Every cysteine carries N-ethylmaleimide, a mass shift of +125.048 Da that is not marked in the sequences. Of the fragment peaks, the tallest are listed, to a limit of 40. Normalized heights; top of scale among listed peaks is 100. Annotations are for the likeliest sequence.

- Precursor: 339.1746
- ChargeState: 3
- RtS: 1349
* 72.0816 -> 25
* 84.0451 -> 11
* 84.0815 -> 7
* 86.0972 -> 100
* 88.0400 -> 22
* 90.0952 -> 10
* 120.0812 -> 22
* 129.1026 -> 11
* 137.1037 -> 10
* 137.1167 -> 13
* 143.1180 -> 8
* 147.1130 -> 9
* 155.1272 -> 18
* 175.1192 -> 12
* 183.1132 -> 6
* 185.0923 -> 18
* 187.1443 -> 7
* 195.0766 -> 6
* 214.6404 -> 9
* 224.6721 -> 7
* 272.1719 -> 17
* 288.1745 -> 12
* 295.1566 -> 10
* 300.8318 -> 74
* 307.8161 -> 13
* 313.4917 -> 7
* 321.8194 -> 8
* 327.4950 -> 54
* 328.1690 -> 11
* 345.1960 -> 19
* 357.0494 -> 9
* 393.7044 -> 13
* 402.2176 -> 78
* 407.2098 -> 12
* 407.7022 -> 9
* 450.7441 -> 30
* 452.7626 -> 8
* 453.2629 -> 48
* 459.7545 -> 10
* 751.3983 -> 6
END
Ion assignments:
175.1192 → y1+
272.1719 → y2+
214.6404 → y3++
288.1745 → y4++
345.1960 → y5++
402.2176 → y6++
450.7441 → y7++
300.8318 → y7+++
393.7044 → y6-NH3++
195.0766 → b2-H2O+
88.0400 → a1+
185.0923 → a2+
120.0812 → Imm-F
Possible sequences:
1. DPNNFRPR 0.99
PTMs: none
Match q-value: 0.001
Organism: Drosophila melanogaster
Observed mass: 1014.502 Da
Stretches of unproven order: none

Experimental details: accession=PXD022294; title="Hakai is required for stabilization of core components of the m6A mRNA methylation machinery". Sampled organism(s): Drosophila melanogaster. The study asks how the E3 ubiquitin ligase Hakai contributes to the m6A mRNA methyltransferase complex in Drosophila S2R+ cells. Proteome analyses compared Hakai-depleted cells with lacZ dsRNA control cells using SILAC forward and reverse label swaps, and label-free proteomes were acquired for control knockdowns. Recorded for this sample: strain: S2R+; material: cells; silac mix: Hakai knockdown (heavy) vs lacZ control knockdown (light), forward. Proteins were subjected to digestion with trypsin. Mass spectrometer Q Exactive Plus, fragmentation HCD.